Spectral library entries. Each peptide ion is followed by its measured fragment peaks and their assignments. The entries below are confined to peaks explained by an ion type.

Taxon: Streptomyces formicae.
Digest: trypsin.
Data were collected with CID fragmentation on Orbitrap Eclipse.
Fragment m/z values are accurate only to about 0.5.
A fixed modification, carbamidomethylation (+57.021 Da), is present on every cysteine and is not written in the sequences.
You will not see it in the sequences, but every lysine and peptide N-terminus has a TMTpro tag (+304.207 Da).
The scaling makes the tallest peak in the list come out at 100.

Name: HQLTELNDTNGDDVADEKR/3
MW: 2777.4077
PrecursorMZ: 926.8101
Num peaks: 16
368.8 17 y3^2+
511.2 24 y6^2+
568.8 25 y7^2+
570.3 16 b2
683.4 16 b3
736.3 16 y3
762.4 100 y11^2+
876.7 21 y13^2+
1048.6 30 y16^2+
1105.5 20 y17^2+
1160.6 20 y18-NH3^2+ or y18-H2O^2+
1255.5 52 b8
1256.7 28 b8 iso1
1302.6 22 b18^2+
1642.7 12 b12
1757.7 17 b13
Conf.: 0.99

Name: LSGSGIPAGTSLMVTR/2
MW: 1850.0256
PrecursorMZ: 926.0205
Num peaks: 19
390.2 6 a1
418.3 16 b1
505.3 6 b2
649.3 5 b4
706.4 19 y6 or b5
791.4 12 a6
819.4 61 b6
864.4 6 y8
916.9 9 precursor-H2O^2+
1032.6 100 y10
1033.6 20 y10 iso1
1145.7 8 y11 or b10
1202.6 10 y12
1289.6 5 y13
1346.8 16 y14
1347.7 5 y14 iso1
1433.7 42 y15
1434.7 14 y15 iso1
1476.7 4 b13
Conf.: 0.99

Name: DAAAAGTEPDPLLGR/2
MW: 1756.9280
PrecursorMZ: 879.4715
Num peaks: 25
420.2 11 b1
491.2 4 b2
537.4 3 y5-H2O
555.3 92 y5
556.2 10 y5 iso1
562.3 6 b3
633.4 8 b4
704.4 8 b5
761.4 3 b6
767.5 11 y7
844.4 2 b7-H2O
862.4 6 b7
870.4 6 precursor-H2O^2+
896.5 2 y8
973.4 4 b8-H2O
991.5 24 b8
992.4 3 b8 iso1
1054.5 7 y10
1125.6 6 y11
1185.5 6 b10-H2O
1196.6 7 y12
1203.6 100 b10
1204.5 11 b10 iso1
1267.6 4 y13
1338.7 19 y14
Conf.: 0.99

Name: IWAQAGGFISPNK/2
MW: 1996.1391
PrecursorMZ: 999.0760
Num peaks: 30
390.4 14 a1
418.3 40 b1
451.3 13 y1
604.4 19 b2
662.4 92 y3
675.4 28 b3
749.5 100 y4
750.6 7 y4 iso1
803.4 32 b4
804.4 6 b4 iso1
862.6 30 y5
874.5 42 b5
931.4 13 b6
988.5 8 b7
1066.6 16 y7
1123.6 43 y8
1135.6 49 b8
1194.7 45 y9
1195.6 9 y9 iso1
1248.7 100 b9
1249.6 12 b9 iso1
1305.7 13 y10-NH3
1317.7 11 b10-H2O
1322.8 25 y10
1335.8 80 b10
1336.7 18 b10 iso1
1393.7 23 y11
1546.8 13 b12
1579.9 61 y12
1580.7 14 y12 iso1
Conf.: 0.99

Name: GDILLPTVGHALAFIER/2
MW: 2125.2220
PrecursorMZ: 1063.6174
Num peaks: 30
477.3 18 b2
590.3 11 b3
635.3 3 y5
675.4 3 a4
703.4 33 b4
704.4 5 b4 iso1
788.4 4 a5
816.5 56 b5
817.5 6 b5 iso1
819.5 4 y7
956.5 3 y8
1013.5 13 y9
1095.7 3 b8-H2O
1112.6 4 y10
1113.7 4 b8
1213.7 3 y11
1292.7 3 y12-H2O
1307.8 3 b10
1310.7 100 y12
1311.7 36 y12 iso1
1378.7 3 b11
1423.8 24 y13
1424.8 9 y13 iso1
1491.8 3 b12
1536.9 13 y14
1537.8 6 y14 iso1
1649.9 19 y15
1650.9 9 y15 iso1
1952.1 5 b16
1953.0 3 b16 iso1
Conf.: 0.99

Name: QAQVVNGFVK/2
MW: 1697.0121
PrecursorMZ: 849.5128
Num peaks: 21
433.2 35 b1
451.3 72 y1
504.3 22 b2
550.4 38 y2
632.4 46 b3
697.5 23 y3
731.4 59 b4
754.5 37 y4
830.5 66 b5
831.5 21 b5 iso1
841.0 82 precursor-H2O^2+
868.5 58 y5
944.6 34 b6
967.6 67 y6
1001.7 14 b7
1066.7 41 y7
1148.6 45 b8
1194.7 30 y8
1247.7 100 b9
1248.7 22 b9 iso1
1265.8 53 y9
Conf.: 0.99